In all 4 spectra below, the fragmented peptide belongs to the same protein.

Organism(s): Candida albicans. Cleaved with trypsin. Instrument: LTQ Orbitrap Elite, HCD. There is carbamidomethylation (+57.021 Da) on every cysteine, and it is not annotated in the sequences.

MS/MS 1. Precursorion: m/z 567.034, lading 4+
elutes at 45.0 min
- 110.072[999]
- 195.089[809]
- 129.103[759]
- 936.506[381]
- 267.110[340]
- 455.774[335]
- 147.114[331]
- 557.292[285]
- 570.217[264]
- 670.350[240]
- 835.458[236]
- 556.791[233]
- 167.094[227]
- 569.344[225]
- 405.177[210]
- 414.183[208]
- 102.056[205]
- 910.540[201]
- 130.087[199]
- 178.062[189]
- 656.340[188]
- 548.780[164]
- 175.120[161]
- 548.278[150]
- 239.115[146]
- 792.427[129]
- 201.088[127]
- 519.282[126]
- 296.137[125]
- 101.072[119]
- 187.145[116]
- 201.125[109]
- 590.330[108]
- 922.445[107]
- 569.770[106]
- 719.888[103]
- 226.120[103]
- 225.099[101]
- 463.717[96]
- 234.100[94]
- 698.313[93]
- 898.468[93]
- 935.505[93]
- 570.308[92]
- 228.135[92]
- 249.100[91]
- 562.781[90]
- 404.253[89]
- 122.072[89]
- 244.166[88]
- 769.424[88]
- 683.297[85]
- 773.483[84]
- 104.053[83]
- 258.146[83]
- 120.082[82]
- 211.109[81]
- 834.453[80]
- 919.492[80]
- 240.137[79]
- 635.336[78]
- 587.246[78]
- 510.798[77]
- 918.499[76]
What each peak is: [(147.114, "y1"), (404.253, "y3"), (519.282, "y4"), (656.340, "y5"), (769.424, "y6"), (898.468, "y7"), (570.308, "y9^2+"), (670.350, "y11^2+"), (719.888, "y12^2+"), (267.110, "b2"), (570.217, "b5"), (698.313, "b6"), (414.183, "b7^2+"), (463.717, "b8^2+"), (129.103, "y1-18"), (130.087, "y1-17"), (258.146, "y2-18"), (249.100, "b2-18"), (405.177, "b7-18^2+"), (239.115, "a2"), (562.781, "p-17^4+"), (101.072, "imm(Q)"), (102.056, "imm(E)"), (110.072, "imm(H)")]
Putative peptide: HESTDKEVAELQELHDKEK, 0.99

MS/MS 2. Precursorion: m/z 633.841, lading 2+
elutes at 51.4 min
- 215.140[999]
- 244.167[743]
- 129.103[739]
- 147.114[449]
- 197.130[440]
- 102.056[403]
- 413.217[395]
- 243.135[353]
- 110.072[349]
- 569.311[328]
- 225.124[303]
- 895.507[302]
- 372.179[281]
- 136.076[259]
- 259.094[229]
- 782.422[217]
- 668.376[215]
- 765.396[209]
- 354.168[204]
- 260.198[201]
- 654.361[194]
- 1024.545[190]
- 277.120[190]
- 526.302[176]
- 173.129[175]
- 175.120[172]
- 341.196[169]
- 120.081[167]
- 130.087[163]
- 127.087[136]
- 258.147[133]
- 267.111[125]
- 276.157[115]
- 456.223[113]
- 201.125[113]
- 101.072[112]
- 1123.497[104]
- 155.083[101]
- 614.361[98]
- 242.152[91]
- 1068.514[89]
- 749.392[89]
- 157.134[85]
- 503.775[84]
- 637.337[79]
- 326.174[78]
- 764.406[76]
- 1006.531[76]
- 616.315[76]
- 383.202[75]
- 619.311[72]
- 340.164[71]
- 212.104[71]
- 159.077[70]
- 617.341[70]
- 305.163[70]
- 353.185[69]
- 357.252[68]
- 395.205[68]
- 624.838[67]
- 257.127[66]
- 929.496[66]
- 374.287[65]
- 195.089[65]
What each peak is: [(147.114, "y1"), (276.157, "y2"), (413.217, "y3"), (526.302, "y4"), (654.361, "y5"), (782.422, "y6"), (895.507, "y7"), (1024.545, "y8"), (243.135, "b2"), (372.179, "b3"), (129.103, "y1-18"), (130.087, "y1-17"), (258.147, "y2-18"), (395.205, "y3-18"), (637.337, "y5-17"), (764.406, "y6-18"), (765.396, "y6-17"), (383.202, "y6-17^2+"), (1006.531, "y8-18"), (503.775, "y8-18^2+"), (225.124, "b2-18"), (354.168, "b3-18"), (102.056, "a1"), (215.140, "a2"), (624.838, "p-18^2+"), (242.152, "LQ internal"), (257.127, "QQ internal"), (267.111, "HE internal"), (101.072, "imm(Q)"), (110.072, "imm(H)")]
Putative peptide: ELELQQLHEK, 0.99

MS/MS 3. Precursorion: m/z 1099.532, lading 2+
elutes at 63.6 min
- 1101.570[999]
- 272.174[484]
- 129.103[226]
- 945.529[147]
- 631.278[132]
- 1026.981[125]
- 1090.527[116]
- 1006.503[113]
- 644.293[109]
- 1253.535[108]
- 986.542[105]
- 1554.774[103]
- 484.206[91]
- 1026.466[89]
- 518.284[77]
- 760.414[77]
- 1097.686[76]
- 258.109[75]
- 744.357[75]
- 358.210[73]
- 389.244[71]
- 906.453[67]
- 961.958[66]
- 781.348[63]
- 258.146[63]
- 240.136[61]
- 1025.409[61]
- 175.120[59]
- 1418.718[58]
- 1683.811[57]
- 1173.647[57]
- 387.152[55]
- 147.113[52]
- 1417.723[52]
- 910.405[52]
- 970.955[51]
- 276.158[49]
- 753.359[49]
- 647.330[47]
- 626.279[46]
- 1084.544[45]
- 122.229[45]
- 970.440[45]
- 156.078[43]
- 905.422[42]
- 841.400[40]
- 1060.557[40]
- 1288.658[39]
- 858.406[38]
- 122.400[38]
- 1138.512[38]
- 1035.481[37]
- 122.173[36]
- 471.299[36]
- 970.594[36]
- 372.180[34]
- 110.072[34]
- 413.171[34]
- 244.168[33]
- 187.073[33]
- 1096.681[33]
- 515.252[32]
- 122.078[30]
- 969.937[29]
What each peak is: [(147.113, "y1"), (276.158, "y2"), (389.244, "y3"), (518.284, "y4"), (647.330, "y5"), (760.414, "y6"), (945.529, "y8"), (1060.557, "y9"), (1173.647, "y10"), (1288.658, "y11"), (1417.723, "y12"), (1554.774, "y13"), (1683.811, "y14"), (906.453, "y15^2+"), (1006.503, "y17^2+"), (187.073, "b2"), (258.109, "b3"), (387.152, "b4"), (515.252, "b5"), (644.293, "b6"), (781.348, "b7"), (910.405, "b8"), (1025.409, "b9"), (1138.512, "b10"), (1253.535, "b11"), (905.422, "b16^2+"), (961.958, "b17^2+"), (1026.466, "b18^2+"), (129.103, "y1-18"), (258.146, "y2-18"), (626.279, "b6-18"), (753.359, "a7"), (1090.527, "p-18^2+"), (372.180, "LEE internal"), (110.072, "imm(H)"), (1418.718, "y12 M+1")]
Putative peptide: ADAEKEHEDLDGKLEELEK, 0.99

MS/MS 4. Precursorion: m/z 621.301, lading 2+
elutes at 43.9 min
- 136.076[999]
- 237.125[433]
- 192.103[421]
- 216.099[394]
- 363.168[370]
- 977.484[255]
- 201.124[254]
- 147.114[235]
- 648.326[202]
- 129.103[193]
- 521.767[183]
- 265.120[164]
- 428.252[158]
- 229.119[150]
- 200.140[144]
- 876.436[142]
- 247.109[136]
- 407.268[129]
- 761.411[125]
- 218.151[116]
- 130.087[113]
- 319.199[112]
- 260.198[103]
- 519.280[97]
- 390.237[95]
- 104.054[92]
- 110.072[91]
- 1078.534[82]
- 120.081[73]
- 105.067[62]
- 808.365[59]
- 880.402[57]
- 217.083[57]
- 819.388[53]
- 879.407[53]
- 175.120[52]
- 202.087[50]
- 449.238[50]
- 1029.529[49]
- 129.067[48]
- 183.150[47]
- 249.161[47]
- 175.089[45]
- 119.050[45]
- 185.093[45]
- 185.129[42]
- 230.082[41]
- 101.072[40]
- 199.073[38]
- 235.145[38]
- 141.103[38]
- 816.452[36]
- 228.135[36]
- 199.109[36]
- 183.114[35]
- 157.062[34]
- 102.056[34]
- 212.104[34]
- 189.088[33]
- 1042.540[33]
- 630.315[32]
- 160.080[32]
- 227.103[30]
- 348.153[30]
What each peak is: [(147.114, "y1"), (218.151, "y2"), (319.199, "y3"), (390.237, "y4"), (519.280, "y5"), (648.326, "y6"), (761.411, "y7"), (876.436, "y8"), (977.484, "y9"), (1078.534, "y10"), (265.120, "b2"), (129.103, "y1-18"), (130.087, "y1-17"), (200.140, "y2-18"), (201.124, "y2-17"), (630.315, "y6-18"), (247.109, "b2-18"), (348.153, "b3-18"), (237.125, "a2"), (189.088, "TD-28 internal"), (199.073, "TD-18 internal"), (217.083, "TD internal"), (229.119, "DI internal"), (102.056, "imm(E)"), (136.076, "imm(Y)")]
Putative peptide: YTTDIEEATAK, 0.99

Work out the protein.
Eisosome protein 1 (EIS1, A0A1D8PJ10).

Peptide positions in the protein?
ELELQQLHEK (347-356), YTTDIEEATAK (522-532), HESTDKEVAELQELHDKEK (533-551), ADAEKEHEDLDGKLEELEK (552-570).

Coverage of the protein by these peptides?
59 of 816 residues, which is 7%.